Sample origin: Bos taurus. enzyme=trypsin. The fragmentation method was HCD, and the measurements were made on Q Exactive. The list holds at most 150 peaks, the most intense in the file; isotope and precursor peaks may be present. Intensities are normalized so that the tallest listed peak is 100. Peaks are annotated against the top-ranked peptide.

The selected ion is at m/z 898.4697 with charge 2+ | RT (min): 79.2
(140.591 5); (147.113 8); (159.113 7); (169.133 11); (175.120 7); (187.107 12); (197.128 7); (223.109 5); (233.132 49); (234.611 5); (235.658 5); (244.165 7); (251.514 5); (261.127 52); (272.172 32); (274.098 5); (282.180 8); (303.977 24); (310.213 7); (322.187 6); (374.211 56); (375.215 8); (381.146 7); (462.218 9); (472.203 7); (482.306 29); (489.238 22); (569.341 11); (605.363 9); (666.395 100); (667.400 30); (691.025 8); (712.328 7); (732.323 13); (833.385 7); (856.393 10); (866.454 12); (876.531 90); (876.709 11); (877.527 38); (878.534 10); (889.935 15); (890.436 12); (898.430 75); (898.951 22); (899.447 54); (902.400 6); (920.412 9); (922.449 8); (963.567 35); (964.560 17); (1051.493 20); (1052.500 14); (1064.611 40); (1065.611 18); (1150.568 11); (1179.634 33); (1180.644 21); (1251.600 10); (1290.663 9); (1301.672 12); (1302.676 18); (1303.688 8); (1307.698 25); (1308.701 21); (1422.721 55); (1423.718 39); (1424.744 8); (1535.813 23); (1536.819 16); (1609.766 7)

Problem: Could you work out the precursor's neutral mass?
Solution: 1794.925 Da, from (m/z − 1.00728) × 2.

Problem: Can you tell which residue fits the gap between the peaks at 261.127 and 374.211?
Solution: The two peaks differ by 113.084; this matches leucine or isoleucine (L/I), residue mass 113.084.

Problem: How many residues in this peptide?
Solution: Length: 16 residues.

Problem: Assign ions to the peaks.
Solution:
y1 +R 175.120
y2 +P 272.172
y4 +PL 482.306
y5 +S 569.341
y6 +P 666.395
y8 +PL 876.531
y9 +S 963.567
y10 +T 1064.611
y11 +D 1179.634
y12 +Q 1307.698
y13 +D 1422.721
y14 +L 1535.813
b2 +M[Oxidation]L 261.127
b3 +L 374.211
b4 +D 489.238
b6 +QD 732.323
b8 +TS 920.412
y12-17 1290.663
b2-64 197.128
b3-64 310.213
b8-18 902.400
a2 233.132
int. LDQD 472.203
int. PLPSPL 605.363
b3 M+1 375.215
y6 M+1 667.400
y8 M+1 877.527
y8 M+2 878.534
y10 M+1 1065.611
y11 M+1 1180.644
y12 M+1 1308.701
y13 M+1 1423.718
y14 M+1 1536.819

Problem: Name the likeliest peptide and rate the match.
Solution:
#1 M[Oxidation]LLDQDTSPLPSPLPR (0.99)

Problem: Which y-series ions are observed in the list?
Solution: y1, y2, y4, y5, y6, y8, y9, y10, y11, y12, y13 and y14.

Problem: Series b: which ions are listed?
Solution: b2, b3, b4, b6 and b8.

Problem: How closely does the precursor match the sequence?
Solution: The mass error is +3.5 ppm, as the calculated m/z is 898.4666.

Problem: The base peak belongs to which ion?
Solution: At m/z 666.395: y6, corresponding to the last 6 residues (PSPLPR), charge 1+.